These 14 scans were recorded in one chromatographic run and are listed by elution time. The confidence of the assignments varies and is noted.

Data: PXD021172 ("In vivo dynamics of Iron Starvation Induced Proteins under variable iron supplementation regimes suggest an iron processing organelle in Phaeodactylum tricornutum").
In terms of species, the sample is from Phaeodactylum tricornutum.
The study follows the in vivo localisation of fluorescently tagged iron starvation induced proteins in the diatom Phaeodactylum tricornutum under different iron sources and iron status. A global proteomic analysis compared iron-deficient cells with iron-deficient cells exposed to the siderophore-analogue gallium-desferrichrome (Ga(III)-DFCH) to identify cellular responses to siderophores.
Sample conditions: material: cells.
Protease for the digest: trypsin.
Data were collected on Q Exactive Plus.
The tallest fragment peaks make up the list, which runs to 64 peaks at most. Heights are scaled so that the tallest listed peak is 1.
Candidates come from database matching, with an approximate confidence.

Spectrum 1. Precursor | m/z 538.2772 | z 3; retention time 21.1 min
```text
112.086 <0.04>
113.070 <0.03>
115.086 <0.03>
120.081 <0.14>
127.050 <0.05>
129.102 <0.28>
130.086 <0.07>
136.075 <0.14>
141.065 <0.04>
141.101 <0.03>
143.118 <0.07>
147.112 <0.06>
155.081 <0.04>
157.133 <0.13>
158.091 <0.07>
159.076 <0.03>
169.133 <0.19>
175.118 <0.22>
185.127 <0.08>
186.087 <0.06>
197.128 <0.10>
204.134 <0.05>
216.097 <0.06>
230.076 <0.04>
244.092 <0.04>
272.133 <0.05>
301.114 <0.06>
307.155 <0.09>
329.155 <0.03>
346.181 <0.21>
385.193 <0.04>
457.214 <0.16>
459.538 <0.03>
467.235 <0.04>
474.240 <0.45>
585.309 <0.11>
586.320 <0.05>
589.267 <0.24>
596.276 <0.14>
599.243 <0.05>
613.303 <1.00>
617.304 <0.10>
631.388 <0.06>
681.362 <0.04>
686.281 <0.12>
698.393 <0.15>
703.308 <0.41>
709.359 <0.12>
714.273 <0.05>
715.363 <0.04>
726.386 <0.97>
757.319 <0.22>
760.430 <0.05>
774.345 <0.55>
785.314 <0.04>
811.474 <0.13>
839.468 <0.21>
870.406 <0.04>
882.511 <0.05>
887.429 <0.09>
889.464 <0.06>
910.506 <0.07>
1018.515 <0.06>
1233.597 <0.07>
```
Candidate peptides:
1. (+57.02)-NGRVEIIANDQGNR	70%
Precursor neutral mass: 1611.810 Da
Assigned peaks: 112.086 [imm. R-NH3], 157.133 [internal IA-CO], 158.091 [y1-NH3], 175.118 [y1], 185.127 [internal IA], 186.087 [internal AN], 216.097 [internal DQ-CO], 230.076 [internal ND], 244.092 [internal DQ], 272.133 [y2-NH3], 301.114 [internal AND], 307.155 [b5++], 329.155 [y3-NH3], 346.181 [y3], 385.193 [b3], 457.214 [y4-NH3], 467.235 [b4-NH3], 474.240 [y4], 585.309 [a5], 589.267 [y5], 596.276 [b5-NH3], 613.303 [b5], 686.281 [y6-NH3], 698.393 [a6], 703.308 [y6], 709.359 [b6-NH3], 726.386 [b6], 757.319 [y7-NH3], 774.345 [y7], 811.474 [a7], 839.468 [b7], 870.406 [y8-NH3], 882.511 [a8], 887.429 [y8], 910.506 [b8]

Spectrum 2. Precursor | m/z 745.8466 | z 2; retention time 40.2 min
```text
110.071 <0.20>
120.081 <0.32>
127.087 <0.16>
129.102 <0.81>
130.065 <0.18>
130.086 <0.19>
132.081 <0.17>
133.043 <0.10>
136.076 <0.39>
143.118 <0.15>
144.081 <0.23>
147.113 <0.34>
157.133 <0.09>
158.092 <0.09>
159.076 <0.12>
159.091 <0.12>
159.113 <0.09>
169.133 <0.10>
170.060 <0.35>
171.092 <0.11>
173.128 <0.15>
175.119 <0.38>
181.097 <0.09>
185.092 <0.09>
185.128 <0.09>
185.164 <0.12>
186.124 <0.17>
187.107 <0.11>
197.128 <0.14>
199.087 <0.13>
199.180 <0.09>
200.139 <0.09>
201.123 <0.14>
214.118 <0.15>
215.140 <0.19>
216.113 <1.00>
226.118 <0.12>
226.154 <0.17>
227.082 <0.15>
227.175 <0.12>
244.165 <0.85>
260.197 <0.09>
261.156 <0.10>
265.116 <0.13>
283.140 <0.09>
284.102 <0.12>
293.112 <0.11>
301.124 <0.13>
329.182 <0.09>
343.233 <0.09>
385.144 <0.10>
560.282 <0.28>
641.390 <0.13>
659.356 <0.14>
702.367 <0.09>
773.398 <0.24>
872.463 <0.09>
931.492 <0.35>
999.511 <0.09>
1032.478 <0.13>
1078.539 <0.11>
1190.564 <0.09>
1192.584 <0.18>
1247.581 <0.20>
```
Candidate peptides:
1. (+57.02)-WGGTC(+57.02)VNVGC(+57.02)VPK	55%
Precursor neutral mass: 1489.679 Da
Assigned peaks: 129.102 [y1-H2O], 130.086 [y1-NH3], 133.043 [imm. C(cam)], 147.113 [y1], 159.091 [imm. W], 216.113 [a1], 226.154 [y2-H2O], 244.165 [y2], 301.124 [b2], 343.233 [y3], 560.282 [y5], 659.356 [y6], 773.398 [y7], 872.463 [y8], 1032.478 [y9], 1190.564 [y11], 1247.581 [y12]

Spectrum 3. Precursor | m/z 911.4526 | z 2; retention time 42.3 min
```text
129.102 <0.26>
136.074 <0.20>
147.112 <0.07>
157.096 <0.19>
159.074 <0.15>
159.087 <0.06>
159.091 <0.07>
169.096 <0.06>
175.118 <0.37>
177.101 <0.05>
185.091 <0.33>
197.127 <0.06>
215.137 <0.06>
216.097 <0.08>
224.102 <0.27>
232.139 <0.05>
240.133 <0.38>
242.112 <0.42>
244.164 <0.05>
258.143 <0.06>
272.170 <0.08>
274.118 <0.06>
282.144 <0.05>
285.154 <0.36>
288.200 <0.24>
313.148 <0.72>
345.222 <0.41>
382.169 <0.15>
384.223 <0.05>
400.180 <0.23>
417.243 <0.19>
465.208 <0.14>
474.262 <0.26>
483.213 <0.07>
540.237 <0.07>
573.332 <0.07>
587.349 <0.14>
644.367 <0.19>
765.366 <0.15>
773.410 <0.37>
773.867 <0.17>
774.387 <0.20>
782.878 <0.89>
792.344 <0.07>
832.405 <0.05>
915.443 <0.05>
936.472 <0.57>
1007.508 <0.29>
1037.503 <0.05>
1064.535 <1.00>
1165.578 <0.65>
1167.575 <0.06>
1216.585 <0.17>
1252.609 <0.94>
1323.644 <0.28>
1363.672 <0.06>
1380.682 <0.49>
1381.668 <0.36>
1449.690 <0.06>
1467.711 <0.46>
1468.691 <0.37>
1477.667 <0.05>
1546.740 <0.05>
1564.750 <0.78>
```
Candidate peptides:
1. ASVPSGASTGAYEAVE(+57.02)LR	60%
2. ASVPSGASTGAYE(+57.02)AVELR	10%
Too few site-determining ions to place the modification firmly.
Precursor neutral mass: 1820.891 Da
Assigned peaks, assuming the first: 136.074 [imm. Y], 157.096 [internal PS-CO], 159.074 [b2], 175.118 [y1], 185.091 [internal PS], 197.127 [internal VP], 216.097 [internal SGA], 224.102 [internal PSG-H2O], 240.133 [b3-H2O], 242.112 [internal PSG], 258.143 [b3], 288.200 [y2], 313.148 [internal PSGA], 400.180 [internal PSGAS], 474.262 [y3], 573.332 [y4], 644.367 [y5], 773.410 [y6], 773.867 [y15-H2O++], 782.878 [y15++], 832.405 [y16++], 936.472 [y7], 1007.508 [y8], 1064.535 [y9], 1165.578 [y10], 1252.609 [y11], 1323.644 [y12], 1449.690 [y14-H2O], 1546.740 [y15-H2O], 1564.750 [y15]

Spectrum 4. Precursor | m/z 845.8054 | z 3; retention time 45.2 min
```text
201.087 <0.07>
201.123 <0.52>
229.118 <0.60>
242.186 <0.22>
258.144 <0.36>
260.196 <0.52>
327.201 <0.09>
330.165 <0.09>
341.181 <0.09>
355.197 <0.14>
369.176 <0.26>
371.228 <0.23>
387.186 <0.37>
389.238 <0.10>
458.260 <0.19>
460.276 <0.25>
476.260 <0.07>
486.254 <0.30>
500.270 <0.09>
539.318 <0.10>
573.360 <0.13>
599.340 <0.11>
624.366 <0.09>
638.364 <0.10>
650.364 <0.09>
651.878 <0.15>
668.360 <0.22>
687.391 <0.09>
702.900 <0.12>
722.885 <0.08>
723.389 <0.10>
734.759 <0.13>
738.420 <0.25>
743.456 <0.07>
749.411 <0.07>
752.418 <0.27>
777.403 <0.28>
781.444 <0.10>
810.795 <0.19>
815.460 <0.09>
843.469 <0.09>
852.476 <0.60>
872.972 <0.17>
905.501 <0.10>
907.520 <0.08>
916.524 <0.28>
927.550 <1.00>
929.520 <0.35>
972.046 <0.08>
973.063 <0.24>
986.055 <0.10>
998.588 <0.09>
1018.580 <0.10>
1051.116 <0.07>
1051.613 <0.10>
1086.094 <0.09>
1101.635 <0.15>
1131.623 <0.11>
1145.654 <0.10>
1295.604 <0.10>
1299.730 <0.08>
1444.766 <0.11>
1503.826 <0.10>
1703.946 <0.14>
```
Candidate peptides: none found
Precursor neutral mass: 2534.394 Da

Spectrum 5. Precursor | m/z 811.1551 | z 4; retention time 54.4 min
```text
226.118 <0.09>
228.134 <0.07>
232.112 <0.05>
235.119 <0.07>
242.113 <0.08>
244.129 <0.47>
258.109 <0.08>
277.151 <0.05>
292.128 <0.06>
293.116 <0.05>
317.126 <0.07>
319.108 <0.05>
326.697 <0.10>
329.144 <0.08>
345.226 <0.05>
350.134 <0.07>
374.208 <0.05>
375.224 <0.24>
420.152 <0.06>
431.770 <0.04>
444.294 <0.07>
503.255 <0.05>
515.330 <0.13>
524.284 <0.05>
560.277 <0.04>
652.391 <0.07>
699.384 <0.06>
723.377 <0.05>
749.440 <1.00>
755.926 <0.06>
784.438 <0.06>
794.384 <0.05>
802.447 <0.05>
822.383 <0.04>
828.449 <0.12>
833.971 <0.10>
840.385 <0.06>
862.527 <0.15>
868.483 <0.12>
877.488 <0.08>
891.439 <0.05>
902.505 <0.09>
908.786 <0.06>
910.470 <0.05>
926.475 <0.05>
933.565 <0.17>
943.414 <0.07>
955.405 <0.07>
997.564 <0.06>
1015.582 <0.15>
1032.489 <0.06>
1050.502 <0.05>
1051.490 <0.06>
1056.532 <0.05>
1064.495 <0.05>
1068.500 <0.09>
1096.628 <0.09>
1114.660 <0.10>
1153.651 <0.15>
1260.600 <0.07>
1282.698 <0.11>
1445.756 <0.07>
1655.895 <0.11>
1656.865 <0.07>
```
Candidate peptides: unidentified
Precursor neutral mass: 3240.591 Da

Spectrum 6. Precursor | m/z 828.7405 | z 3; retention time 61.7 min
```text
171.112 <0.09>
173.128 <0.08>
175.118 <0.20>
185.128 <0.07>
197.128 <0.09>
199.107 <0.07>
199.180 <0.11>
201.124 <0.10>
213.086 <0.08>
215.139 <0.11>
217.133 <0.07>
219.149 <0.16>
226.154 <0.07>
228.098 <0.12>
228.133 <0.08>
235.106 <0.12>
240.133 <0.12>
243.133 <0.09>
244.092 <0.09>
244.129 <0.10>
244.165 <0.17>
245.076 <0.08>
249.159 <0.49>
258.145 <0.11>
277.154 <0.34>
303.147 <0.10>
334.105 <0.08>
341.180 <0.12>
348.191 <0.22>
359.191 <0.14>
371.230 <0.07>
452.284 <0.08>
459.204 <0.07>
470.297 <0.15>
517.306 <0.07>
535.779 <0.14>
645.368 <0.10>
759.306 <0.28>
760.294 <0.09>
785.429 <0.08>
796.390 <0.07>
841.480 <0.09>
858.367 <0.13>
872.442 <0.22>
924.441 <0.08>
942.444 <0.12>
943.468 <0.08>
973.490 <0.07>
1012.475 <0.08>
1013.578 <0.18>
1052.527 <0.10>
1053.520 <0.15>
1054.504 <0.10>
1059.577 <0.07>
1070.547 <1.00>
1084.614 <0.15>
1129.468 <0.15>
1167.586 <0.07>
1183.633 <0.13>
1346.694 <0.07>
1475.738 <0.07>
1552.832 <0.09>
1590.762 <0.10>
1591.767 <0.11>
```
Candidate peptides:
1. IYALM(+15.99)DAVDEYIPTPERDVEK at M+1	90%
Mods: oxidation on M5
Precursor neutral mass: 2483.200 Da (M+1 peak)
Assigned peaks: 249.159 [a2], 258.145 [y2-H2O], 277.154 [b2], 334.105 [internal M(+15.99)DA], 348.191 [b3], 535.779 [y9++], 872.442 [y7], 973.490 [y8], 1052.527 [y9-H2O], 1053.520 [y9-NH3], 1070.547 [y9], 1183.633 [y10], 1346.694 [y11], 1475.738 [y12], 1590.762 [y13], 1591.767 [y13 isotope]

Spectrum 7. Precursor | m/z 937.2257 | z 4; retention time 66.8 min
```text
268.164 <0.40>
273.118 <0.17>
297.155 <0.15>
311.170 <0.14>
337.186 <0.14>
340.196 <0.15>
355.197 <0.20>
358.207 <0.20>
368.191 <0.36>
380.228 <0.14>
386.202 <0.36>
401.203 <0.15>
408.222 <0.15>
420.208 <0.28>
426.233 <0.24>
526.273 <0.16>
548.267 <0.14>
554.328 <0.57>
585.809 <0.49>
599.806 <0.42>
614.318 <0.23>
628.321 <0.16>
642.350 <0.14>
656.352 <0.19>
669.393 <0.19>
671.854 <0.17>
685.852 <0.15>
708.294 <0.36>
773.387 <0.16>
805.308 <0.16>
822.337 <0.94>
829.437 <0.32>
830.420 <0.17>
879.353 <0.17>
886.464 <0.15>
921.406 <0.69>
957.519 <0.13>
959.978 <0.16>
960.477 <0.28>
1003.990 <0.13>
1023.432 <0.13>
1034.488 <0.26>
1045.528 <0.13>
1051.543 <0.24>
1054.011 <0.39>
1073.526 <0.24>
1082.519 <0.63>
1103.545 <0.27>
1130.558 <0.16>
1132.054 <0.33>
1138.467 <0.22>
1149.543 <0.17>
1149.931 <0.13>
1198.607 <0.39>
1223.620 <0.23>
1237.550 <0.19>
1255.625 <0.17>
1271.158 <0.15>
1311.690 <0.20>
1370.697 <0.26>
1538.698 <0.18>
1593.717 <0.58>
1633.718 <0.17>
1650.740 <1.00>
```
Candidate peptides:
1. TAPGLSAKPDIDGFLVGGASLKPEFAD(+57.02)IVNC(+57.02)QGDTK	20%
2. TAPGLSAKPDIDGFLVGGASLKPE(+57.02)FADIVNC(+57.02)QGDTK	15%
Too few site-determining ions to place the modification firmly.
Precursor neutral mass: 3744.874 Da
Assigned peaks, assuming the first: 268.164 [internal PGL], 273.118 [internal GGAS], 355.197 [b8-NH3++], 420.208 [y4], 426.233 [internal PGLSA], 548.267 [y5], 554.328 [internal PGLSAK], 685.852 [b14++], 708.294 [y6], 805.308 [y7-NH3], 822.337 [y7], 921.406 [y8], 1034.488 [y9], 1054.011 [y19++], 1073.526 [y20-H2O++], 1082.519 [y20++], 1132.054 [y21++], 1223.620 [b13], 1370.697 [b14], 1633.718 [y14-NH3], 1650.740 [y14]

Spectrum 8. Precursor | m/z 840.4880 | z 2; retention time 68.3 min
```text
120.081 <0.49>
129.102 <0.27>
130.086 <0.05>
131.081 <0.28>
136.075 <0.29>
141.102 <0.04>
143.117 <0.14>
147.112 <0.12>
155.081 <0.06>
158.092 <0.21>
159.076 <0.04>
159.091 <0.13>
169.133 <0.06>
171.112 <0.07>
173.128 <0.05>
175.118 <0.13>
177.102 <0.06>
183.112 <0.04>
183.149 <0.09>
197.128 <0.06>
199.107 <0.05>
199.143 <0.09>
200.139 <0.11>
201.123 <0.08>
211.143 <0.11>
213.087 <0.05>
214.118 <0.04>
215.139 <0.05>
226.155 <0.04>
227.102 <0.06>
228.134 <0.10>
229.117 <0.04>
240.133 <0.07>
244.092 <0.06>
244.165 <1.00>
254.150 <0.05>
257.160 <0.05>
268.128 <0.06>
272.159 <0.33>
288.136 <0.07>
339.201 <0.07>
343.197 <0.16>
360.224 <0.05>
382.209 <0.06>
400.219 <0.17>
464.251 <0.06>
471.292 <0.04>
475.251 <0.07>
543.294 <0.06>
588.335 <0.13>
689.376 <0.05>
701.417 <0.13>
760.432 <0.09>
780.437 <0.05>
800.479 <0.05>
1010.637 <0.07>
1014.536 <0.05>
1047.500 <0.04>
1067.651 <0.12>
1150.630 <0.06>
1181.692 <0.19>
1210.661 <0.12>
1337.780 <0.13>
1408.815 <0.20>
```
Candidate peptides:
1. (+57.02)-TIAGVNGPLVILDNVK	80%
Precursor neutral mass: 1678.961 Da
Assigned peaks: 129.102 [y1-H2O], 130.086 [y1-NH3], 131.081 [a1], 147.112 [y1], 155.081 [internal GP], 159.076 [b1], 183.149 [internal PL-CO], 201.123 [internal LD-CO], 211.143 [internal PL], 214.118 [internal VN], 228.134 [internal AGV], 229.117 [internal LD], 244.165 [a2], 254.150 [b2-H2O], 272.159 [b2], 343.197 [b3], 360.224 [y3], 382.209 [b4-H2O], 400.219 [b4], 475.251 [y4], 588.335 [y5], 701.417 [y6], 800.479 [y7], 1010.637 [y9], 1067.651 [y10], 1181.692 [y11], 1337.780 [y13], 1408.815 [y14]

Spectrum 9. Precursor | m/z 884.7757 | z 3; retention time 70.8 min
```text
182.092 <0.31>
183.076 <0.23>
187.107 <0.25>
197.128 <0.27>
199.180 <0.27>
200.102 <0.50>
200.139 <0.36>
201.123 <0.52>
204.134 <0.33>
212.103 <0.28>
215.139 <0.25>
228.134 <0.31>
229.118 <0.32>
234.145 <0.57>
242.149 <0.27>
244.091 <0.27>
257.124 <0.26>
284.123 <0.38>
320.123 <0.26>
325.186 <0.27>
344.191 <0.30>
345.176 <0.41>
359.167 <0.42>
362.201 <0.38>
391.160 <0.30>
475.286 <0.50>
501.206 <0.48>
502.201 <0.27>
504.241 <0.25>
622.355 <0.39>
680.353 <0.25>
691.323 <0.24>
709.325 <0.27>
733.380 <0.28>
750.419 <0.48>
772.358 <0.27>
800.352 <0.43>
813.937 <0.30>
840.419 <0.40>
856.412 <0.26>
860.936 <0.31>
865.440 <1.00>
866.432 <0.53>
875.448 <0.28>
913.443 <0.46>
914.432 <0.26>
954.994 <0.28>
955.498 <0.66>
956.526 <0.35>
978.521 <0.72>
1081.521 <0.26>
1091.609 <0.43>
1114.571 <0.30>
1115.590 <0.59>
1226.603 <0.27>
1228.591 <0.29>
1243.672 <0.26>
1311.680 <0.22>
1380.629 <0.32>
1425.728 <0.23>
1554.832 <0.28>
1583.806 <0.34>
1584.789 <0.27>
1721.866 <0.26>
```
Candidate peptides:
1. QAGFDGIEIHSANGYLIDQFLQSK at M+1	99%
Mods: none
Precursor neutral mass: 2651.305 Da (M+1 peak)
Assigned peaks: 182.092 [b2-H2O], 183.076 [b2-NH3], 200.102 [b2], 201.123 [internal ID-CO], 229.118 [internal ID], 234.145 [y2], 242.149 [internal LQ], 244.091 [internal DQ], 257.124 [b3], 320.123 [internal GFD], 344.191 [y3-H2O], 345.176 [y3-NH3], 362.201 [y3], 391.160 [internal DQF], 475.286 [y4], 501.206 [b5-H2O], 504.241 [internal IDQF], 622.355 [y5], 733.380 [y6-NH3], 750.419 [y6], 800.352 [b8-H2O], 860.936 [y15++], 865.440 [y7], 913.443 [b9-H2O], 914.432 [b9-NH3], 978.521 [y8], 1091.609 [y9], 1311.680 [y11], 1380.629 [b14-NH3], 1425.728 [y12], 1583.806 [y14]

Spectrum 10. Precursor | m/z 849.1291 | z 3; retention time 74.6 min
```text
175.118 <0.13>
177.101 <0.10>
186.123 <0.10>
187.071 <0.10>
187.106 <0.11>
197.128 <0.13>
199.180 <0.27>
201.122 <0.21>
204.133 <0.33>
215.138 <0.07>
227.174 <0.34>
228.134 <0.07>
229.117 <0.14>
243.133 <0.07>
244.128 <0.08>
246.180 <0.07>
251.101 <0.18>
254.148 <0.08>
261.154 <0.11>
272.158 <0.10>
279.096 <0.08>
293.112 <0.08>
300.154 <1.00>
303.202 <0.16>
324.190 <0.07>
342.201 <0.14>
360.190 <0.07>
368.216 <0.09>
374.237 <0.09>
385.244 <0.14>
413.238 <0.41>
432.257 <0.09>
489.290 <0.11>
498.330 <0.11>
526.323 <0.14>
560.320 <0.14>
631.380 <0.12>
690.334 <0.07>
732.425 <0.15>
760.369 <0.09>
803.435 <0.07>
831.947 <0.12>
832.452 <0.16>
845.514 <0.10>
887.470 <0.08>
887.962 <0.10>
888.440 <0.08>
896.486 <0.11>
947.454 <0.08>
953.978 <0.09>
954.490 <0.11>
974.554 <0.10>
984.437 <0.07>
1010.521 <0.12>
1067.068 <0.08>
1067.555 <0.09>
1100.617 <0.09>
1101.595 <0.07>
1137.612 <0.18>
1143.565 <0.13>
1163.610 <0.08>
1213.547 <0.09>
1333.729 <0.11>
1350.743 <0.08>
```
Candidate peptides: unidentified
Precursor neutral mass: 2544.365 Da

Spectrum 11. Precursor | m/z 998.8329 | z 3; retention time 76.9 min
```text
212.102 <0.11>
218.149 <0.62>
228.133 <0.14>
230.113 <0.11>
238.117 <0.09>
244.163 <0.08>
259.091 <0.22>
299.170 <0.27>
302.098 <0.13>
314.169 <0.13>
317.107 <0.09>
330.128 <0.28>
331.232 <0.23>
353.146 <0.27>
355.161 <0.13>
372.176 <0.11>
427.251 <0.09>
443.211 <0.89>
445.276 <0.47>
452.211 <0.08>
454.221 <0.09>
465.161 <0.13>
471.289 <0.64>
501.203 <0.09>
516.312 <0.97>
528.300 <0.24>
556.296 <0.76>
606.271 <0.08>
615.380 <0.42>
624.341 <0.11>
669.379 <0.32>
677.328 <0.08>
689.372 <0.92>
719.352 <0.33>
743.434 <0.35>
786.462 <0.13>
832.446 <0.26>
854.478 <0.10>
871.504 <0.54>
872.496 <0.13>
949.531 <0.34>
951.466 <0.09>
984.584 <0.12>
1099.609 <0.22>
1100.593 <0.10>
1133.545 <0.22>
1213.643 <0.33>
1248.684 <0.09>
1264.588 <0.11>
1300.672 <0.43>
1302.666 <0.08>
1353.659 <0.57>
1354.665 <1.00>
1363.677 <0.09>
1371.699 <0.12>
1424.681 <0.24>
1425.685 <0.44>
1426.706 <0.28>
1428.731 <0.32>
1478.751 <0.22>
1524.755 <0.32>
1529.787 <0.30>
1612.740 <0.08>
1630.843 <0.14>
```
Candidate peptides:
1. LAEEIIYGEDMVTTGASNDIQQVANIAK at M+1	99%
Mods: none
Precursor neutral mass: 2993.477 Da (M+1 peak)
Assigned peaks: 212.102 [internal TGA-H2O], 218.149 [y2], 228.133 [internal QV], 230.113 [internal TGA], 259.091 [internal EE], 299.170 [internal QVA], 302.098 [internal GED], 314.169 [b3], 317.107 [internal SND], 330.128 [internal AEE], 331.232 [y3], 372.176 [internal EEI], 443.211 [b4], 445.276 [y4], 465.161 [internal YGED], 516.312 [y5], 528.300 [a5], 556.296 [b5], 615.380 [y6], 669.379 [b6], 743.434 [y7], 832.446 [b7], 854.478 [y8-NH3], 871.504 [y8], 984.584 [y9], 1099.609 [y10], 1133.545 [b10], 1213.643 [y11], 1264.588 [b11], 1300.672 [y12], 1371.699 [y13], 1428.731 [y14], 1529.787 [y15], 1630.843 [y16]

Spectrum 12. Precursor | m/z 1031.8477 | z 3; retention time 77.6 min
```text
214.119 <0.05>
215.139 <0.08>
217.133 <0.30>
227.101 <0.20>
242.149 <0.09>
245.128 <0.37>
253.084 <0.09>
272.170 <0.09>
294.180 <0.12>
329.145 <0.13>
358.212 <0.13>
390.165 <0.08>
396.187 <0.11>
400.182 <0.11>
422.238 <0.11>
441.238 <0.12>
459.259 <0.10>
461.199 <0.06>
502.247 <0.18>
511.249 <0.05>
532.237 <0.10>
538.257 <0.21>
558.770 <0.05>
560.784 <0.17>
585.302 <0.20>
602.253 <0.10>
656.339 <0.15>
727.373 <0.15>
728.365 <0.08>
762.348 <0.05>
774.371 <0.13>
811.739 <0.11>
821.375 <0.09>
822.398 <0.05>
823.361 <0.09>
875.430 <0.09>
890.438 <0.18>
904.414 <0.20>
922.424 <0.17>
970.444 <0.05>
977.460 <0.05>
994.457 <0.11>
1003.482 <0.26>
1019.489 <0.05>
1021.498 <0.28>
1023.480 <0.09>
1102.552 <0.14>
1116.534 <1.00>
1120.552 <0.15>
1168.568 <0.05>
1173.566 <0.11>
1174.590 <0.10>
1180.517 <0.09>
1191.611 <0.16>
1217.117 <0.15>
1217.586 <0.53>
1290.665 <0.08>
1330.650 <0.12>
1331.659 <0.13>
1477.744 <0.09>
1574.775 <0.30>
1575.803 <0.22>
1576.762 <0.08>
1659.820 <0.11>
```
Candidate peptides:
1. AALEH(+15.99)PDATVVAVNDPFLTPEYAAYQFK	70%
Precursor neutral mass: 3092.521 Da
Assigned peaks: 214.119 [internal VN], 215.139 [internal LT], 217.133 [internal PF-CO], 227.101 [internal PE], 245.128 [internal PF], 294.180 [y2], 329.145 [internal VND], 358.212 [internal PFL], 390.165 [internal PEY], 396.187 [internal LEH(+15.99)], 400.182 [internal AVND], 422.238 [y3], 459.259 [internal PFLT], 461.199 [internal PEYA], 502.247 [b10-H2O++], 511.249 [b10++], 532.237 [internal PEYAA], 538.257 [b5], 558.770 [y9++], 560.784 [b11++], 585.302 [y4], 656.339 [y5], 727.373 [y6], 821.375 [b8], 890.438 [y7], 904.414 [b9-H2O], 922.424 [b9], 1003.482 [b10-H2O], 1019.489 [y8], 1021.498 [b10], 1102.552 [b21++], 1116.534 [y9], 1120.552 [b11], 1191.611 [b12], 1217.586 [y10], 1290.665 [b13], 1330.650 [y11], 1331.659 [y11 isotope], 1477.744 [y12], 1574.775 [y13]

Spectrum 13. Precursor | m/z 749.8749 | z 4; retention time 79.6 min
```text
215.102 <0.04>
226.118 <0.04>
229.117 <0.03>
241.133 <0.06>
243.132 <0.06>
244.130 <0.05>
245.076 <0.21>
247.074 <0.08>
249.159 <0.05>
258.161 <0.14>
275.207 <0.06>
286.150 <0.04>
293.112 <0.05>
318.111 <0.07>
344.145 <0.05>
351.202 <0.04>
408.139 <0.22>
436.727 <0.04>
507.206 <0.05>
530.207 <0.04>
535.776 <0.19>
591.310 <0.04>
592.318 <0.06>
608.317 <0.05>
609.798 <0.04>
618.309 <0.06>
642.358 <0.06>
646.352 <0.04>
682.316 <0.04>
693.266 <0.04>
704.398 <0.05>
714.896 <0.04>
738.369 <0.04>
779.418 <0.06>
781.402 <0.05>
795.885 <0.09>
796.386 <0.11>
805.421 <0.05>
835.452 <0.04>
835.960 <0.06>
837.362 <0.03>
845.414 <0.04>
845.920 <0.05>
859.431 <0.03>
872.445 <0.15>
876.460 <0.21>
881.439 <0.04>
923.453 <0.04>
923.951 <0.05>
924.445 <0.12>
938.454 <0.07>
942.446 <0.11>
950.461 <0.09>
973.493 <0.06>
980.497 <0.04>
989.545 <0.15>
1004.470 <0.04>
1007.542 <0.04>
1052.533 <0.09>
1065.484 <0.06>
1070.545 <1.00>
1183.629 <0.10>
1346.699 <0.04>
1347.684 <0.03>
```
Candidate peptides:
1. WVDKIYALMDAVDEYIPTPERDVEK at M+1	99%
Mods: none
Precursor neutral mass: 2995.470 Da (M+1 peak)
Assigned peaks: 215.102 [internal VD], 229.117 [internal VE], 244.130 [internal DK], 245.076 [internal DE], 247.074 [internal MD], 258.161 [a2], 286.150 [internal ER], 293.112 [internal EY], 318.111 [internal MDA], 344.145 [internal VDE], 408.139 [internal DEY], 436.727 [y7++], 507.206 [internal VDEY], 535.776 [y9++], 592.318 [y10++], 609.798 [b10-NH3++], 618.309 [b10++], 642.358 [b5], 646.352 [y5], 738.369 [y12++], 795.885 [y13++], 796.386 [y13++ isotope], 805.421 [b6], 845.414 [y14++], 845.920 [y14++ isotope], 859.431 [b7-NH3], 872.445 [y7], 876.460 [b7], 938.454 [y16++], 950.461 [b24+++], 973.493 [y8], 989.545 [b8], 1052.533 [y9-H2O], 1070.545 [y9], 1183.629 [y10], 1346.699 [y11]

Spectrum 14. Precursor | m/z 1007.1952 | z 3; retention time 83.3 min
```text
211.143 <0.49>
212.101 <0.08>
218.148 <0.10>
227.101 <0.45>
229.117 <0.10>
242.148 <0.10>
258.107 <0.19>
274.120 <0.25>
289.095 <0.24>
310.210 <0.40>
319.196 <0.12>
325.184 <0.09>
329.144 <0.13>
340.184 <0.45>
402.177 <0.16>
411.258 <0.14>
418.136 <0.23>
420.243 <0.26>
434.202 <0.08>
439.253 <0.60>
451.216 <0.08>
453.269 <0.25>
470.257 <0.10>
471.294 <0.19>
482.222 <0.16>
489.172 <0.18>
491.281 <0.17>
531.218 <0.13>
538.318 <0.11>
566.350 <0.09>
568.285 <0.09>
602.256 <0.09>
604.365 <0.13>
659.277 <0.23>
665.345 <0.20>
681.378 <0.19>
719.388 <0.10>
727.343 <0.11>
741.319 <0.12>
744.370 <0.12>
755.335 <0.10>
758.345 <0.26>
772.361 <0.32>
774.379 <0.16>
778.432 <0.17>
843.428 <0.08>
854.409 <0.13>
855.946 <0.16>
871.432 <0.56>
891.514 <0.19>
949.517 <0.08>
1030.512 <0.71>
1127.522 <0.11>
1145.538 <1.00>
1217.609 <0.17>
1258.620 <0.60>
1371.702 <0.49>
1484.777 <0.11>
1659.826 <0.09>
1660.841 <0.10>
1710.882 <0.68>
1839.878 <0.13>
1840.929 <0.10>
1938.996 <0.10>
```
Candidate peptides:
1. IC(+57.02)QEAGLVPIVEPEILIDGTH(+15.99)DLATTAK	70%
Precursor neutral mass: 3018.564 Da
Assigned peaks: 211.143 [internal PI], 218.148 [y2], 227.101 [internal EP], 229.117 [internal VE], 242.148 [internal AGL], 258.107 [internal QE], 274.120 [b2], 289.095 [internal C(+57.02)Q], 310.210 [internal LVP], 319.196 [y3], 329.144 [internal QEA], 340.184 [internal PEI], 402.177 [b3], 418.136 [internal C(+57.02)QE], 420.243 [y4], 439.253 [internal PIVE], 453.269 [internal PEIL], 489.172 [internal C(+57.02)QEA], 491.281 [y5], 531.218 [b4], 566.350 [internal PEILI], 602.256 [b5], 604.365 [y6], 659.277 [b6], 665.345 [internal PIVEPE], 681.378 [internal PEILID], 719.388 [y7], 744.370 [a7], 755.335 [b7-NH3], 772.361 [b7], 854.409 [b8-NH3], 855.946 [y16++], 871.432 [b8], 1030.512 [y10], 1127.522 [y11-H2O], 1145.538 [y11], 1258.620 [y12], 1371.702 [y13], 1484.777 [y14], 1710.882 [y16], 1938.996 [y18]